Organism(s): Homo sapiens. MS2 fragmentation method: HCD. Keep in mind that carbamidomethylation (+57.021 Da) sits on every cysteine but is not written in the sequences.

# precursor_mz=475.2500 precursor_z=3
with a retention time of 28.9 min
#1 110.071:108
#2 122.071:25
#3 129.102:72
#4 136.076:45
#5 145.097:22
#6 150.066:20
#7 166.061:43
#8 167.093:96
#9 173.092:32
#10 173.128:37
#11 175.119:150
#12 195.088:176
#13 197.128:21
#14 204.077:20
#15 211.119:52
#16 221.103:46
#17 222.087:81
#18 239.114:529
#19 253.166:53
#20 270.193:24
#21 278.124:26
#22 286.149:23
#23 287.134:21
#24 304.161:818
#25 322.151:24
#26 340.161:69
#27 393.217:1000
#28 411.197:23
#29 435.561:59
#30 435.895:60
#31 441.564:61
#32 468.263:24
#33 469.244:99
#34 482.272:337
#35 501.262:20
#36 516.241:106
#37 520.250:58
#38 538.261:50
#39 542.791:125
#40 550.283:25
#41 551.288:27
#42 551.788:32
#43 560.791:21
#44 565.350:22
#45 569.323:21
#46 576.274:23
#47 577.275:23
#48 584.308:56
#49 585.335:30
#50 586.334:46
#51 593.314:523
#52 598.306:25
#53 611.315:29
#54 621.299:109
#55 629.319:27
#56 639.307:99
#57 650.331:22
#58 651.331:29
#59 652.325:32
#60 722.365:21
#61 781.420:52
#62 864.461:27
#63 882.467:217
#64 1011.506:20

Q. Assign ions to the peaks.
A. 175.12 is y1 +R, 304.16 is y2 +E, 516.24 is y4 +PD, 393.22 is y6²⁺ +LR, 542.79 is y9²⁺ +ALD, 593.31 is y10²⁺ +T, 441.56 is y11³⁺ +H, 239.11 is b2 +TH, 340.16 is b3 +T, 411.20 is b4 +A, 639.31 is b6 +LD, 560.79 is b10²⁺, 286.15 is y2-H2O, 287.13 is y2-NH3, 584.31 is y10-H2O²⁺, 221.10 is b2-H2O, 322.15 is b3-H2O, 621.30 is b6-H2O, 551.79 is b10-H2O²⁺, 211.12 is a2, 611.32 is a6, 469.24 is parent-H2O³⁺, 145.10 is int(TA-CO), 173.09 is int(TA), 270.19 is int(LR), 482.27 is int(DLRP), 110.07 is imm(H)

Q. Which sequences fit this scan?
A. THTALDLRPDER
Certainty: very strong, 99%
Alternatives: none in contention